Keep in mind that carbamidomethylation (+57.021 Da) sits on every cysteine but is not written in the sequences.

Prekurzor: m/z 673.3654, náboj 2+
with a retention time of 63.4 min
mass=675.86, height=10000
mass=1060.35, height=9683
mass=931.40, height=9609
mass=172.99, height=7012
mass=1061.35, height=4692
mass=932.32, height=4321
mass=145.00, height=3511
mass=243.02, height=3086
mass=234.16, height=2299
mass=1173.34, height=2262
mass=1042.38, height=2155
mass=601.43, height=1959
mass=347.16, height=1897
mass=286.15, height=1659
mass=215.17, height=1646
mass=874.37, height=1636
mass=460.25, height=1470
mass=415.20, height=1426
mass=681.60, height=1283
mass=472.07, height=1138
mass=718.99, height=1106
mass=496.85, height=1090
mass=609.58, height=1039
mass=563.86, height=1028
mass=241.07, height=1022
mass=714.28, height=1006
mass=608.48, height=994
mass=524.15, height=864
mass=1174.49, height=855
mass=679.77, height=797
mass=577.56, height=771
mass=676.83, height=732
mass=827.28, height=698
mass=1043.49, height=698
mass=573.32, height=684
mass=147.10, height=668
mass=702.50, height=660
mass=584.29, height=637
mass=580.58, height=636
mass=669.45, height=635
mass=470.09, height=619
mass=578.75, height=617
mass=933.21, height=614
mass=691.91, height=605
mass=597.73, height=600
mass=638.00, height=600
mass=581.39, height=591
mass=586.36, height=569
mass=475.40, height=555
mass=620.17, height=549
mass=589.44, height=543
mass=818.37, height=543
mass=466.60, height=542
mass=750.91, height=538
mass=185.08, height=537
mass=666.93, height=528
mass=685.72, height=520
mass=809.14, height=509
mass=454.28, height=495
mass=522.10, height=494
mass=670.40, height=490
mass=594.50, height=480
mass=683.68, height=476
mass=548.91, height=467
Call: TAIEGGDELILSK (confident, 99%)
Intensity explained: 57%; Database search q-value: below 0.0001; Source protein: Arginine deiminase (arcA, D6GTZ4); Residues: 215-227; Observed mass: 1344.716 Da
Fragment matches:
| m/z | ion |
|---|---|
| 147.10 | y1+ |
| 234.16 | y2+ |
| 347.16 | y3+ |
| 460.25 | y4+ |
| 573.32 | y5+ |
| 702.50 | y6+ |
| 874.37 | y8+ |
| 931.40 | y9+ |
| 1060.35 | y10+ |
| 1173.34 | y11+ |
| 172.99 | b2+ |
| 286.15 | b3+ |
| 415.20 | b4+ |
| 472.07 | b5+ |
| 1042.38 | y10-H2O+ |
| 454.28 | b5-H2O+ |
| 145.00 | a2+ |
| 932.32 | y9+ isotope |
| 1061.35 | y10+ isotope |
| 1174.49 | y11+ isotope |

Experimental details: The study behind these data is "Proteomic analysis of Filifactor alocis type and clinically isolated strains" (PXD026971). This sample is of Filifactor alocis origin. Conditions of this sample: material: cells; medium: fastidious anaerobe agar; time: 3 days; extract: tryptic digest (PreOmics iST). Proteolytic enzyme: trypsin. Measured on Orbitrap Fusion (HCD). Fragment tolerance: 0.5 m/z.